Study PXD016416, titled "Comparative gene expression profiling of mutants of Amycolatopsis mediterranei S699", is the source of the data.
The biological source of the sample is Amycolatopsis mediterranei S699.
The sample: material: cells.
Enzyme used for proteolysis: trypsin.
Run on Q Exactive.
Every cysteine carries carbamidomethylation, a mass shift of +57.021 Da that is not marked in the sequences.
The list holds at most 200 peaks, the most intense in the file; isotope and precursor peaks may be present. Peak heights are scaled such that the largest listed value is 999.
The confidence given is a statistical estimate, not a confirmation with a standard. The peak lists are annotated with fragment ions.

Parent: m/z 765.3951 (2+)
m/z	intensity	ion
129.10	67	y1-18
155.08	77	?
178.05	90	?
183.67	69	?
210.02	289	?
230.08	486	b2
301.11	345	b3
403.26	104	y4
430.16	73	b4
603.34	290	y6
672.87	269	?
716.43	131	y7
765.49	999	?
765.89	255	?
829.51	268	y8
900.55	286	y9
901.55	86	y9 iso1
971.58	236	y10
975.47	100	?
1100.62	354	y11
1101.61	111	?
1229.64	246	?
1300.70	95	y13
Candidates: {"NDAEEAAIIAEAGKK": "very high"}
Precursor error: +1.5 ppm | Intensity explained: 53% | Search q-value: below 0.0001 | Protein match: Protein translocase subunit SecA (secA, A0A9R0NSB5) | Protein positions: 472-486 | Species: Amycolatopsis mediterranei | Observed mass: 1528.776 Da | Order not fixed by the main ion series: N1-D2, A10-E11, A12-K15